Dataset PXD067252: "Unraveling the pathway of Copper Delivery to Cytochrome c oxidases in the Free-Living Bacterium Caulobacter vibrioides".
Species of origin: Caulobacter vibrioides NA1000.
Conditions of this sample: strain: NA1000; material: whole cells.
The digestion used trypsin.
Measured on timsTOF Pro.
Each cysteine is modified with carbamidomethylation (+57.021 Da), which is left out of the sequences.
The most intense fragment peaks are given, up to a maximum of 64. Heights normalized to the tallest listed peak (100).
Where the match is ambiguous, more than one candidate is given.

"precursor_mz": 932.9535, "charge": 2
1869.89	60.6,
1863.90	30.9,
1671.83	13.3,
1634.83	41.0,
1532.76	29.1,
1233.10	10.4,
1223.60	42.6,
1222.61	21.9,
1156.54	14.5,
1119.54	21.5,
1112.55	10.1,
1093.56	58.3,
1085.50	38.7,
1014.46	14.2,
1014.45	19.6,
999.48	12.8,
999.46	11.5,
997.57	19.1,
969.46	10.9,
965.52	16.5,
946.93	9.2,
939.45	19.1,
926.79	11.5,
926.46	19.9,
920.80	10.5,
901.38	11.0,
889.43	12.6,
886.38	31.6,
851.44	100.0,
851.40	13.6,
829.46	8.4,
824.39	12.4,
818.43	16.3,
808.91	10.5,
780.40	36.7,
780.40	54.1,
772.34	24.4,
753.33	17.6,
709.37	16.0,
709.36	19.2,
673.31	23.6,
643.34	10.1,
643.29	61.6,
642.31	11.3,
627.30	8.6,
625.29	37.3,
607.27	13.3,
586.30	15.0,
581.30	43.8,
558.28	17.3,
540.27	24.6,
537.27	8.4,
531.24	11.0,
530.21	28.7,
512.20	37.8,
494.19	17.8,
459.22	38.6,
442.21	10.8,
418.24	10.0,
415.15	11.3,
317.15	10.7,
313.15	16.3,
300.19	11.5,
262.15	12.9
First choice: DDPTTLEELAAQYGVSR
Certainty: 0.99
Lower-ranked matches: -
PTMs: none; Precursor mass error: +4.0 ppm; Intensity explained: 43%; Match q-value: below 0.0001; Protein match: RNA polymerase sigma factor RpoH (rpoH, B8H3C3); Position in protein: 249-265; Neutral mass: 1863.892 Da
Peak identities:
y(2) 262.15
y(4) 418.24
b(5)-H2O 512.20
b(5) 530.21
y(5) 581.30
b(6)-H2O 625.29
b(6) 643.29
y(6) 709.37
b(7) 772.34
y(7) 780.40
y(15)-H2O(2+) 808.91
y(8) 851.44
b(8) 901.38
b(9) 1014.46
b(10) 1085.50
y(10) 1093.56
b(11) 1156.54
y(11) 1222.61
y(15) 1634.83